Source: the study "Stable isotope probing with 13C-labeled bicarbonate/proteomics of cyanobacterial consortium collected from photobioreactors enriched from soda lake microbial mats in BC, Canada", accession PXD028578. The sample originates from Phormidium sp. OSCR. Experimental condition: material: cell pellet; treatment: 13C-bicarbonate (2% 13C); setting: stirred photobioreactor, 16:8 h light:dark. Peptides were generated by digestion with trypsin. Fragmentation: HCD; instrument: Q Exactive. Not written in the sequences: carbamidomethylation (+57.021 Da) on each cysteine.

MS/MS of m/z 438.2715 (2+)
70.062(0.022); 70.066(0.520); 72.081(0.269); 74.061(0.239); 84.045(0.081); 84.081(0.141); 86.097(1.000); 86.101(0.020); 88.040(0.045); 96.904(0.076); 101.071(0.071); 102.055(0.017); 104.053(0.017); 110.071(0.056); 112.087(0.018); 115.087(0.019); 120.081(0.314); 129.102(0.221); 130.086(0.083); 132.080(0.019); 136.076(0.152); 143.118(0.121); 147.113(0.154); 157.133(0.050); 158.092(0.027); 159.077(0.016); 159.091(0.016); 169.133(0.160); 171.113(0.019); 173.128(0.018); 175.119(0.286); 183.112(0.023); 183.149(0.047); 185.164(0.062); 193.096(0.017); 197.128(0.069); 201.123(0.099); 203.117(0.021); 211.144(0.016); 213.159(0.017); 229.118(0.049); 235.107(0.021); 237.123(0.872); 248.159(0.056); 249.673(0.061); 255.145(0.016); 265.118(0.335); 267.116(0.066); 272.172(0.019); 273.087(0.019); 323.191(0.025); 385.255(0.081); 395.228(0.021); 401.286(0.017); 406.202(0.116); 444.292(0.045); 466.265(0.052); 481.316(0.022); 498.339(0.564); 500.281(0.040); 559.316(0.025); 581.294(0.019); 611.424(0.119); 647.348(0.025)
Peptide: TYIPLLR (very likely, 85%)
Chemical formula: C42H70N10O10; Theoretical neutral mass: 874.5276 Da; Precursor error: +0.9 ppm; Intensity explained: 59%; Backbone bonds with an ion: 4 of 6; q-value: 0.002; Peptide ends: one end was not made by the enzyme
Peaks accounted for: 70.066 Imm-P | 74.061 a1 | 86.097 Imm-L/I | 112.087 Imm-R-NH3 | 136.076 Imm-Y | 158.092 y1-NH3 | 175.119 y1 | 183.149 int(IP-CO) | 211.144 int(IP) | 237.123 a2 | 249.673 y4^2 | 265.118 b2 | 401.286 y3 | 481.316 y4-NH3 | 498.339 y4 | 611.424 y5